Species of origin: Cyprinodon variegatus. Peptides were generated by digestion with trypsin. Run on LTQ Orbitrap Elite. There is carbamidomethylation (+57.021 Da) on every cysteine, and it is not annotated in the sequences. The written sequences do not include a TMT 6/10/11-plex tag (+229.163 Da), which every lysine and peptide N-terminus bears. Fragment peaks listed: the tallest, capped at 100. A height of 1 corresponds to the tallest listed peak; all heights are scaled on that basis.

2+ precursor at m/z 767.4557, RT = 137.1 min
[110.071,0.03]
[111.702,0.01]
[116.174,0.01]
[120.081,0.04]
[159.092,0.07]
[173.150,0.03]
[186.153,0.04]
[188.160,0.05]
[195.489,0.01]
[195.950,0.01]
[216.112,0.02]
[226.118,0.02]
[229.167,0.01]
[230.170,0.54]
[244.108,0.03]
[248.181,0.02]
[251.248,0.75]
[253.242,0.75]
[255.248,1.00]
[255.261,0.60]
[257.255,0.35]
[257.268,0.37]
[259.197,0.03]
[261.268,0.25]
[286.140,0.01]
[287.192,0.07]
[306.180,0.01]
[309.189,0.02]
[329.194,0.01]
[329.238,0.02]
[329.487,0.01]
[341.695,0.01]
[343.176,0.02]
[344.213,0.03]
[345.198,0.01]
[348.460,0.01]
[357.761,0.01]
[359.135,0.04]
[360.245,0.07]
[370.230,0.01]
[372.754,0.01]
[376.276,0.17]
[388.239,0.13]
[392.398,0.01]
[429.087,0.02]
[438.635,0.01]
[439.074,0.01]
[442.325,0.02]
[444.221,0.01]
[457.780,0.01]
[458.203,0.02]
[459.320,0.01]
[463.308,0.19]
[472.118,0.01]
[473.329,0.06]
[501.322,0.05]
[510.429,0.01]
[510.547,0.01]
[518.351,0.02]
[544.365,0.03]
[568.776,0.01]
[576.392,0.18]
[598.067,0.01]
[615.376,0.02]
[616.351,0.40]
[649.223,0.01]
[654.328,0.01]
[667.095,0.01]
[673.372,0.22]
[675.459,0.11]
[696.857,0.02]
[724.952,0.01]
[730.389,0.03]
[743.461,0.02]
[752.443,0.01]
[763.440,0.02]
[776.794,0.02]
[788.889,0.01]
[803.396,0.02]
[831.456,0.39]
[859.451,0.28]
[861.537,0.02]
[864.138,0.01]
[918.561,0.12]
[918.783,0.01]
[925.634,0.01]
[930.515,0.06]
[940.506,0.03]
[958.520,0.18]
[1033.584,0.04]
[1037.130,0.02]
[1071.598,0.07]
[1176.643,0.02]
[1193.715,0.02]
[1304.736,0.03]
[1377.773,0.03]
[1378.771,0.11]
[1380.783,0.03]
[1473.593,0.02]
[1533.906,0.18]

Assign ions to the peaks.
376.276 → y1
463.308 → y2
576.392 → y3
675.459 → y4
861.537 → y5
918.561 → y6
1033.584 → y7
287.192 → b1
388.239 → b2
501.322 → b3
616.351 → b4
673.372 → b5
859.451 → b6
958.520 → b7
1071.598 → b8
370.230 → b2-18
940.506 → b7-18
259.197 → a1
360.245 → a2
473.329 → a3
831.456 → a6
1533.906 → parent
286.140 → LDG internal
343.176 → GWV internal
359.135 → DGW internal
458.203 → DGWV internal
159.092 → imm. W
230.170 → intact tag

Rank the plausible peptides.
GTLDGWVLSK
Posterior probability: 99%
Lower-ranked matches: -

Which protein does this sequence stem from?
Calnexin (A0A3Q2CM77), residues 92 to 101; number of other genes with the same peptide: 2.

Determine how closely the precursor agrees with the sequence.
The calculated value is m/z 767.4557, and the resulting error is 0.0 ppm.

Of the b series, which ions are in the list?
b1, b2, b3, b4, b5, b6, b7 and b8.